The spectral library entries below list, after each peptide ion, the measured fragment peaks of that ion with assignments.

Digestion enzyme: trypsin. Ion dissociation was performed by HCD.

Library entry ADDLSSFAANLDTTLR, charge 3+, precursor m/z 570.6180
141.065 (18)
147.112 (4)
159.076 (13) [a2]
175.120 (21) [y1]
183.113 (3) [internal LS-H2O]
185.128 (4)
186.087 (11) [internal AN]
187.071 (23) [b2]
187.107 (13)
191.118 (3) [internal FA-CO]
197.128 (3) [internal TL-H2O]
200.139 (11)
201.123 (20) [internal LS]
207.112 (6) [internal SF-CO]
213.122 (4)
215.139 (5) [internal TL]
219.113 (3) [internal FA]
229.117 (15) [internal DL]
231.061 (4) [internal DD]
235.108 (4) [internal SF]
243.135 (3)
251.102 (4)
254.150 (6)
270.143 (4)
271.177 (5) [y2-NH3]
288.133 (5) [internal SFA-H2O]
288.203 (6) [y2]
298.140 (6) [internal DLS-H2O]
300.119 (4)
302.098 (47) [b3]
304.129 (14) [internal SSF-H2O]
306.145 (5) [internal SFA]
316.151 (5) [internal DLS]
322.137 (5) [internal SSF]
328.151 (3)
387.187 (5)
389.250 (14) [y3]
393.176 (4) [internal SSFA]
446.271 (4)
490.298 (75) [y4]
518.187 (3)
587.310 (10) [y5-H2O]
605.324 (100) [y5]
670.253 (4)
700.399 (4) [y6-H2O]
718.302 (6) [b7-H2O]
718.408 (35) [y6]
724.808 (4)
728.389 (5)
734.305 (6)
736.326 (5)
750.424 (5)
789.342 (4) [b8-H2O]
807.365 (4)
815.429 (14) [y7-NH3]
832.451 (45) [y7]
886.464 (22) [y8-NH3]
895.431 (4)
903.487 (30) [y8]
924.506 (4)
925.493 (5)
957.510 (13)
974.529 (19) [y9]
1121.612 (5)
Conf.: almost certain, 99%